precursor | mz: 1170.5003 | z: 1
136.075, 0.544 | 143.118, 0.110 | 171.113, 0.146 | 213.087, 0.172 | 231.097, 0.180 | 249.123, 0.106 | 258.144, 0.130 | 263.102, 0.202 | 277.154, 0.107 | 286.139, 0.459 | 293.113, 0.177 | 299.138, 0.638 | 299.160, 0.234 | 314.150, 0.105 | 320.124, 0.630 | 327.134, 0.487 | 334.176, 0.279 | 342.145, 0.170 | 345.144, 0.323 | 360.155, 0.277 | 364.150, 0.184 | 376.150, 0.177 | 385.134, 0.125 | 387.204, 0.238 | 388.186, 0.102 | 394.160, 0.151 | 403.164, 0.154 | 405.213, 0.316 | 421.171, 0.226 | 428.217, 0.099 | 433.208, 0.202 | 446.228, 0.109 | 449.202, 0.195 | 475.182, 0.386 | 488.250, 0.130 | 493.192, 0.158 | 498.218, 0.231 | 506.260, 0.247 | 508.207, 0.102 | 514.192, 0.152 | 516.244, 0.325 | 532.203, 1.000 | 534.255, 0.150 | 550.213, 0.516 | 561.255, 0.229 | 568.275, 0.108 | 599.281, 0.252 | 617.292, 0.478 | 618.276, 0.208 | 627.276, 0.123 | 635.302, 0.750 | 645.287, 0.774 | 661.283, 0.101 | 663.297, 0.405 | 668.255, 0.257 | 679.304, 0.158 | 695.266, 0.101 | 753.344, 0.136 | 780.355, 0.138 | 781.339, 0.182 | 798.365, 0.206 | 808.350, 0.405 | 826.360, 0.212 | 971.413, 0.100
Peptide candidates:
  ETFDGIYYY - 75%
  ETFDGLYYY - 20%
Observed mass: 1169.493 Da
Annotation (first sequence): 345.144: y2; 508.207: y3; 231.097: b2; 493.192: b4; 550.213: b5; 663.297: b6; 826.360: b7; 327.134: y2-18; 475.182: b4-18; 532.203: b5-18; 645.287: b6-18; 808.350: b7-18; 971.413: b8-18; 635.302: a6; 798.365: a7; 286.139: internal DGI; 320.124: internal FDG; 334.176: internal GIY; 364.150: internal TFD; 421.171: internal TFDG; 433.208: internal FDGI; 449.202: internal DGIY; 136.075: Y immonium

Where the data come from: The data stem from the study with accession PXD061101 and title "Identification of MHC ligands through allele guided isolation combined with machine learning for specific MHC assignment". Source organism: Homo sapiens. The study tests how the acetonitrile concentration used to elute MHC class I ligands from C18 cartridges changes which ligands are recovered, including modified peptides and allele-specific ligands. Immunoprecipitated MHC eluates from one cell line lysate were split and eluted with 5%, 20%, 35%, 50% acetonitrile or a sequential mix. The data also support a new MHC class I ligand prediction algorithm. Recorded for this sample: strain: LP-1; material: cell line MHC class I immunopeptides; extract: 35% acetonitrile C18 elution. Which protease was used? None; the peptides were measured undigested. Fragment spectra were generated by HCD and measured on Q Exactive.